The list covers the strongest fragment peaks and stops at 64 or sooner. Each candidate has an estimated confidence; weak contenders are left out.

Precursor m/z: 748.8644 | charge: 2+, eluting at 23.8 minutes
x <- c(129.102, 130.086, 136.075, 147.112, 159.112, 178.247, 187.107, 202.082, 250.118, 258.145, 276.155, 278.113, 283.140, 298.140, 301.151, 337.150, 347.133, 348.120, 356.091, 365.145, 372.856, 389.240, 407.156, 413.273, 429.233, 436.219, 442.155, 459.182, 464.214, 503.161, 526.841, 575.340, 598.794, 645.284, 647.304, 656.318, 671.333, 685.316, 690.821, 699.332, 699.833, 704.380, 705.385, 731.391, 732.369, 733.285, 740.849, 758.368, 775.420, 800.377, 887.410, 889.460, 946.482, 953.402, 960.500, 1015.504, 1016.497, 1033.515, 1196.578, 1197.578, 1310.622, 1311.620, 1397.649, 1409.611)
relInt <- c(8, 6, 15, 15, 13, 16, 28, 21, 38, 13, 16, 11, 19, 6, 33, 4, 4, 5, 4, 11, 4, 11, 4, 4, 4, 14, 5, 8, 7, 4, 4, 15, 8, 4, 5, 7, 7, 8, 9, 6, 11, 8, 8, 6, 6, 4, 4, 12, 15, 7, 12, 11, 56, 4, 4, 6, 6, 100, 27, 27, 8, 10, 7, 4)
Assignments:
147.112	y1 +K
276.155	y2 +E
389.240	y3 +I
575.340	y4 +K(cm)
704.380	y5 +E
775.420	y6 +A
889.460	y7 +N
946.482	y8 +G
1033.515	y9 +S
1196.578	y10 +Y
598.794	y10^2+
1310.622	y11 +N
1397.649	y12 +S
699.332	y12^2+
187.107	b2 +VS
301.151	b3 +N
464.214	b4 +Y
129.102	y1-18
130.086	y1-17
258.145	y2-18
1015.504	y9-18
1016.497	y9-17
647.304	y11-17^2+
690.821	y12-17^2+
283.140	b3-18
159.112	a2
436.219	a4
202.082	int(SN)
250.118	int(NY-28)
278.113	int(NY)
347.133	int(SNY-18)
365.145	int(SNY)
429.233	int(EK(cm)I)
136.075	immonium Y
1197.578	y10 13C
1311.620	y11 13C
Match: VSNYSGNAEK(cm)IEK
Match probability: 75%
Precursor neutral mass: 1495.714 Da

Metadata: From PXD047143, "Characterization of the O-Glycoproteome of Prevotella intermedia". The sample was prepared from Prevotella intermedia ATCC 25611 = DSM 20706. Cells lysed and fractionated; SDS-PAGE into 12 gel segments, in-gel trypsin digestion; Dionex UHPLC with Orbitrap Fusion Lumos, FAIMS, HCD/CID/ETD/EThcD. Sample conditions: strain: ATCC 25611. The protease used was trypsin. The instrument in this experiment was Orbitrap Fusion Lumos.